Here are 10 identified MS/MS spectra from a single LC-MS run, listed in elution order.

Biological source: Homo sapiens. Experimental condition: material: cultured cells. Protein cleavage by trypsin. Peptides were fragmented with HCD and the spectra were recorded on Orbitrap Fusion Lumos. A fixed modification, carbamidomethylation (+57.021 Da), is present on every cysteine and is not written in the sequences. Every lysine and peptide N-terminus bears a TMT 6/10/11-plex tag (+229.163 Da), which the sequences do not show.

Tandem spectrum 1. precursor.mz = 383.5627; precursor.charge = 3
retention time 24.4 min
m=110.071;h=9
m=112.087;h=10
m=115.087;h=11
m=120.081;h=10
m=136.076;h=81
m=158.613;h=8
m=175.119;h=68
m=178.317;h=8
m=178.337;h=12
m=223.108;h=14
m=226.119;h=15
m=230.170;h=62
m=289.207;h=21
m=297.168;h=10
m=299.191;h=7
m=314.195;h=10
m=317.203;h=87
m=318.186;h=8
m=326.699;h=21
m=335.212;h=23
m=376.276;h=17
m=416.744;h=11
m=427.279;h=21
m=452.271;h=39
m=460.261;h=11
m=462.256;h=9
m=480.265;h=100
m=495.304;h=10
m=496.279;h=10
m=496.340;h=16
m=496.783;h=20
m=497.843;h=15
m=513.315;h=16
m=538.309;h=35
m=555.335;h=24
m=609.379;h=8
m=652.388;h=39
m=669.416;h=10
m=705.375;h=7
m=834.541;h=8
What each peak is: 175.119 [y1], 669.416 [y5], 335.212 [y5^2+], 416.744 [y6^2+], 317.203 [b1], 480.265 [b2], 705.375 [b4], 314.195 [y2-NH3], 427.279 [y3-NH3], 555.335 [y4-NH3], 652.388 [y5-NH3], 326.699 [y5-NH3^2+], 462.256 [b2-H2O], 289.207 [a1], 452.271 [a2], 226.119 [internal-PQ], 495.304 [internal-PQLR], 112.087 [R-NH3 immonium], 136.076 [Y immonium], 230.170 [intact tag]
Best candidate: SYPQLRR
Assignment confidence: firm
Molecular formula: C48[13C]4H86N15[15N]O13; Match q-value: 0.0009; Taxon: Homo sapiens; Measured neutral mass: 1147.666 Da

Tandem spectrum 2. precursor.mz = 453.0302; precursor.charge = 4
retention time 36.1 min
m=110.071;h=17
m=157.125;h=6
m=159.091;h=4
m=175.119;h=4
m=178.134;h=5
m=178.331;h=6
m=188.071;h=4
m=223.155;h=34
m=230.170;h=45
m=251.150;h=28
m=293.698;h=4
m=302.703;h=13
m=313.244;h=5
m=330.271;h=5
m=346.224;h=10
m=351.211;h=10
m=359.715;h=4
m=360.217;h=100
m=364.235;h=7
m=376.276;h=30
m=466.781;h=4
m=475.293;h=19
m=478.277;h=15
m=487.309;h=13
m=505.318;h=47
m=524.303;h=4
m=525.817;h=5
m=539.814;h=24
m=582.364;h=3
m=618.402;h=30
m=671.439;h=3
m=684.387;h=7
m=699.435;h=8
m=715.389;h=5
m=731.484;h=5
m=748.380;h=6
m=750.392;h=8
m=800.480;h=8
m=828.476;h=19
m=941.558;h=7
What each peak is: 376.276 [y1], 505.318 [y2], 618.402 [y3], 731.484 [y4], 828.476 [b6], 539.814 [b8^2+], 487.309 [y2-H2O], 800.480 [a6], 364.235 [internal-HLL], 110.071 [H immonium], 230.170 [intact tag]
Best candidate: NTGQVVHLLLEK
Assignment confidence: good
Molecular formula: C76[13C]8H143N19[15N]2O22; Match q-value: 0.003; Taxon: Homo sapiens; Measured neutral mass: 1808.092 Da

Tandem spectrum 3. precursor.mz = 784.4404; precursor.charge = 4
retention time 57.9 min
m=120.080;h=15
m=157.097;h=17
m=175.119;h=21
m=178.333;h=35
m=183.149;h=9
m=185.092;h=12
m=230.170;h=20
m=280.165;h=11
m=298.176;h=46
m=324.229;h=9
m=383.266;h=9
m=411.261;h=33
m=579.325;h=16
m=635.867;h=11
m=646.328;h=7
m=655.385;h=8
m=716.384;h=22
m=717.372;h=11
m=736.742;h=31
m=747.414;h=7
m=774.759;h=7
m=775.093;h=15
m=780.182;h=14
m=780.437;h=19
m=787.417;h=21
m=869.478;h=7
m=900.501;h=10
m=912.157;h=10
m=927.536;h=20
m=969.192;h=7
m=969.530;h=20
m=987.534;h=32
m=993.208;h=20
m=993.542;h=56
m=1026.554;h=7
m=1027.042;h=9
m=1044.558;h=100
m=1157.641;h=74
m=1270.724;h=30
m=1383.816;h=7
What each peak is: 175.119 [y1], 927.536 [y8], 646.328 [b4], 717.372 [b5], 747.414 [b9^2+], 655.385 [b11^3+], 736.742 [b13^3+], 774.759 [b14^3+], 869.478 [b17^3+], 912.157 [b18^3+], 987.534 [b20^3+], 780.182 [prec-NH3^4+], 230.170 [intact tag], 775.093 [b14^3+ 13C], 780.437 [prec-NH3^4+ 13C]
Best candidate: SAEEAYKQQIKEDNIGNQLLR
Assignment confidence: good
Molecular formula: C128[13C]12H231N34[15N]3O43; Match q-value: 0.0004; Taxon: Homo sapiens; Measured neutral mass: 3133.732 Da

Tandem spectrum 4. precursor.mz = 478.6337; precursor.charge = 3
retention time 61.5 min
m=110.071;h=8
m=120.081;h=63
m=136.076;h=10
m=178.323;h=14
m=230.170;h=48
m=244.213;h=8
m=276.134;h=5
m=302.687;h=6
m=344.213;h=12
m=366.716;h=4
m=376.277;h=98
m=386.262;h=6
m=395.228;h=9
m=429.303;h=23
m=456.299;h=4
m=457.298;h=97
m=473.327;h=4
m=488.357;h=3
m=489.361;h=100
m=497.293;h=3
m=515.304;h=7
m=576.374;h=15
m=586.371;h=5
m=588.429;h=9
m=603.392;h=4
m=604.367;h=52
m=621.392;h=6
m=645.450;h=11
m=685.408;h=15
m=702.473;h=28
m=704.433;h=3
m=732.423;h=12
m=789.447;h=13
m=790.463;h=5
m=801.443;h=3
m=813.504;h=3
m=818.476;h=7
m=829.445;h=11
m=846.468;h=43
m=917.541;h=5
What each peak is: 376.277 [y1], 489.361 [y2], 588.429 [y3], 645.450 [y4], 702.473 [y5], 344.213 [b2], 457.298 [b3], 604.367 [b4], 732.423 [b5], 789.447 [b6], 846.468 [b7], 813.504 [y6-NH3], 829.445 [b7-NH3], 429.303 [a3], 576.374 [a4], 704.433 [a5], 818.476 [a7], 276.134 [internal-FQ], 120.081 [F immonium], 230.170 [intact tag]
Best candidate: GGLFQGGVLK
Assignment confidence: firm
Molecular formula: C61[13C]8H114N14[15N]2O16; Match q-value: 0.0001; Taxon: Homo sapiens; Measured neutral mass: 1432.879 Da

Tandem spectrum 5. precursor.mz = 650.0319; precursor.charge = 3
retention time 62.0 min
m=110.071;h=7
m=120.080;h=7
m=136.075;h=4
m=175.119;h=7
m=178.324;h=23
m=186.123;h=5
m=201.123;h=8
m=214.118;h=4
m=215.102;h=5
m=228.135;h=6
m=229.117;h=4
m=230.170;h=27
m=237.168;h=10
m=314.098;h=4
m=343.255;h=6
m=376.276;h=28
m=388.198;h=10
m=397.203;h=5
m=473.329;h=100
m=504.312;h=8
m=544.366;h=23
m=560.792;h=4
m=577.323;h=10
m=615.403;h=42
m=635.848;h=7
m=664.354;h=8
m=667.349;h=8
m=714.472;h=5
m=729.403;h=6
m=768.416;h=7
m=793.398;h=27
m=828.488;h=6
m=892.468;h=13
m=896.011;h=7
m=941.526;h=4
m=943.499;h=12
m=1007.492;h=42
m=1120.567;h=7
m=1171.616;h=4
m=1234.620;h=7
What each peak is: 376.276 [y1], 473.329 [y2], 237.168 [y2^2+], 544.366 [y3], 615.403 [y4], 714.472 [y5], 343.255 [b1], 577.323 [b3], 664.354 [b4], 793.398 [b5], 892.468 [b6], 1007.492 [b7], 1120.567 [b8], 1234.620 [b9], 729.403 [b5-CH4SO], 943.499 [b7-CH4SO], 186.123 [internal-NV-CO], 201.123 [internal-EV-CO], 214.118 [internal-NV], 215.102 [internal-VD], 228.135 [internal-LN], 229.117 [internal-EV], 230.170 [intact tag]
Best candidate: ISM[Oxidation]SEVDLNVAAPK
Assignment confidence: firm
Molecular formula: C79[13C]8H148N18[15N]2O27S; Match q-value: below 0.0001; Taxon: Homo sapiens; Measured neutral mass: 1947.074 Da

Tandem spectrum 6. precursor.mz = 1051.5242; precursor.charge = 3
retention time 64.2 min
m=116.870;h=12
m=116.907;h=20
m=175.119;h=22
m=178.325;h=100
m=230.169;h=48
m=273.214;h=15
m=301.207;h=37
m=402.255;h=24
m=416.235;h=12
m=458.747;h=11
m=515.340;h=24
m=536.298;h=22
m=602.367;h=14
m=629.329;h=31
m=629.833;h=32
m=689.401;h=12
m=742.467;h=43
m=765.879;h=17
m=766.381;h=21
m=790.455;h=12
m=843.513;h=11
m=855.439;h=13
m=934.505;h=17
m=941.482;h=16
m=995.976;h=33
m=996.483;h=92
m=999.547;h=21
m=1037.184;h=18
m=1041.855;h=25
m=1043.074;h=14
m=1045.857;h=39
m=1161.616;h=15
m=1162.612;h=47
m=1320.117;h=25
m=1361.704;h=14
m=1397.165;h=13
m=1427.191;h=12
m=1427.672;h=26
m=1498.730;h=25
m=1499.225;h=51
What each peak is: 175.119 [y1], 536.298 [y9^2+], 629.329 [y11^2+], 765.879 [y14^2+], 995.976 [y18^2+], 301.207 [b1], 402.255 [b2], 515.340 [b3], 602.367 [b4], 689.401 [b5], 790.455 [b6], 934.505 [b8], 1162.612 [b10], 941.482 [y8-NH3], 273.214 [a1], 1045.857 [prec-NH3^3+], 230.169 [intact tag], 629.833 [y11^2+ 13C], 766.381 [y14^2+ 13C]
Best candidate: ATLSSTSGLDLMSESGEGEISPQREVSR
Assignment confidence: good
Molecular formula: C126[13C]4H219N36[15N]O51S; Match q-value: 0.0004; Taxon: Homo sapiens; Measured neutral mass: 3151.551 Da

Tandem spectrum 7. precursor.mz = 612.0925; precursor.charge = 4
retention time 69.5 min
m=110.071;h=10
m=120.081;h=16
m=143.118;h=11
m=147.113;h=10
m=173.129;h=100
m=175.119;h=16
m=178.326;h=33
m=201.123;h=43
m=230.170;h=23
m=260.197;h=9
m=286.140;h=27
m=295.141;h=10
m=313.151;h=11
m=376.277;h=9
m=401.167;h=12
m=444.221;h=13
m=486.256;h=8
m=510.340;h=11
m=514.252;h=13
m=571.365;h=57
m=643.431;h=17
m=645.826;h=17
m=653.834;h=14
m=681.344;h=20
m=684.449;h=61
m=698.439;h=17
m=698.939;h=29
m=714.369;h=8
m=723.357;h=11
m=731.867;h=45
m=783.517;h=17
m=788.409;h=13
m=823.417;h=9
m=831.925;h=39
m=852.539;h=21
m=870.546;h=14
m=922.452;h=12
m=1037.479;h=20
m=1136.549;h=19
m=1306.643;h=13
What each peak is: 175.119 [y1], 444.221 [y4], 645.826 [y9^2+], 681.344 [y10^2+], 731.867 [y11^2+], 788.409 [y12^2+], 831.925 [y13^2+], 571.365 [b3], 684.449 [b4], 783.517 [b5], 870.546 [b6], 401.167 [y7-H2O^2+], 723.357 [y11-NH3^2+], 823.417 [y13-NH3^2+], 852.539 [b6-H2O], 173.129 [internal-SI-CO], 201.123 [internal-SI], 230.170 [intact tag]
Best candidate: VLELVSITANKNTCPGDR
Assignment confidence: firm
Molecular formula: C99[13C]8H183N27[15N]2O33S; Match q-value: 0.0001; Taxon: Homo sapiens; Measured neutral mass: 2444.341 Da

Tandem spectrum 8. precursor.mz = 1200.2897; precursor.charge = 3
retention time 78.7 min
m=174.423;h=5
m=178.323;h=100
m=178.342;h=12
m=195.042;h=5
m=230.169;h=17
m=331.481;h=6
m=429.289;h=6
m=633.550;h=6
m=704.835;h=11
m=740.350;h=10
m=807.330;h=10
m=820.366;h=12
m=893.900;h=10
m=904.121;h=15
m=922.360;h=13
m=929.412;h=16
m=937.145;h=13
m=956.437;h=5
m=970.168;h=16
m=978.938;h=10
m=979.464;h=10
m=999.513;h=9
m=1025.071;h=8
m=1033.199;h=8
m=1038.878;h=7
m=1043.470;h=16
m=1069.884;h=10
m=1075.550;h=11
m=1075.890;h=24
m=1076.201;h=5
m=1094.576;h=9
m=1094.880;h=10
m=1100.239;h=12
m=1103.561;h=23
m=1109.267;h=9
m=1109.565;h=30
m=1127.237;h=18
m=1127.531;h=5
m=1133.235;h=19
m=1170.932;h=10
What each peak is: 807.330 [b5], 922.360 [b6], 704.835 [b8^2+], 740.350 [b9^2+], 820.366 [b10^2+], 893.900 [b11^2+], 929.412 [b12^2+], 978.938 [b13^2+], 1043.470 [b14^2+], 230.169 [intact tag]
Best candidate: CCAADDKEACFAVEGPKLVVSTQTALA
Assignment confidence: good
Molecular formula: C146[13C]12H259N36[15N]3O49S3; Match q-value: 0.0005; Taxon: Bos taurus; Measured neutral mass: 3597.847 Da

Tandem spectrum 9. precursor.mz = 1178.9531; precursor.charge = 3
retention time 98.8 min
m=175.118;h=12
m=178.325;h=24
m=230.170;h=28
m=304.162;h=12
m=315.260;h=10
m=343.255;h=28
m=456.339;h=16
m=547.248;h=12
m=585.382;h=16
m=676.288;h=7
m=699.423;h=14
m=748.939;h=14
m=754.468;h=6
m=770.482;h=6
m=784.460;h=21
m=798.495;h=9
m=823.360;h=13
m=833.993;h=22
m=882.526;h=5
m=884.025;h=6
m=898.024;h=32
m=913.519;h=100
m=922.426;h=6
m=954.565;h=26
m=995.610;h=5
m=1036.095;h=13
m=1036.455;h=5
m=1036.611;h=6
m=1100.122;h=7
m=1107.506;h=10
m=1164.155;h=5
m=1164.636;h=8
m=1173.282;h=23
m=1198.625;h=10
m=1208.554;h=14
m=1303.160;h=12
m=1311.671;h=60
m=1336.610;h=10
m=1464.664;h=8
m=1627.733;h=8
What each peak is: 175.118 [y1], 304.162 [y2], 547.248 [y4], 676.288 [y5], 823.360 [y6], 922.426 [y7], 1107.506 [y9], 1208.554 [y10], 1336.610 [y11], 1464.664 [y12], 1627.733 [y13], 1198.625 [y18^2+], 1311.671 [y20^2+], 343.255 [b1], 456.339 [b2], 585.382 [b3], 699.423 [b4], 798.495 [b5], 913.519 [b6], 748.939 [b9^2+], 784.460 [b10^2+], 833.993 [b11^2+], 898.024 [b12^2+], 954.565 [b13^2+], 1036.095 [b14^2+], 1100.122 [b15^2+], 1164.155 [b16^2+], 1303.160 [y20-NH3^2+], 315.260 [a1], 1173.282 [prec-NH3^3+], 754.468 [internal-PEKAV], 882.526 [internal-PEKAVQ], 230.170 [intact tag]
Best candidate: LIENVDPEKAVQLYQQTANVFENEER
Assignment confidence: firm
Molecular formula: C150[13C]8H250N38[15N]2O51; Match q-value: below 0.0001; Taxon: Homo sapiens; Measured neutral mass: 3533.837 Da

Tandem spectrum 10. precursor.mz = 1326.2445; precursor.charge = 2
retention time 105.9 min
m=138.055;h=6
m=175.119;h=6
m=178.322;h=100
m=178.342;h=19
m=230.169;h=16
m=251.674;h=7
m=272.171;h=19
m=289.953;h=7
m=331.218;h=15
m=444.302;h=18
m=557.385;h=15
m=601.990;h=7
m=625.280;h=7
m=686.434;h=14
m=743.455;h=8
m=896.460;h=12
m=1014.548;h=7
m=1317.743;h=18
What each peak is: 175.119 [y1], 272.171 [y2], 896.460 [y8], 331.218 [b1], 444.302 [b2], 557.385 [b3], 686.434 [b4], 743.455 [b5], 1317.743 [prec-NH3^2+], 230.169 [intact tag]
Best candidate: TLLEGSGLESIISIIHSSLAEPR
Assignment confidence: good
Molecular formula: C114[13C]4H200N29[15N]O38; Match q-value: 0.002; Taxon: Homo sapiens; Measured neutral mass: 2650.474 Da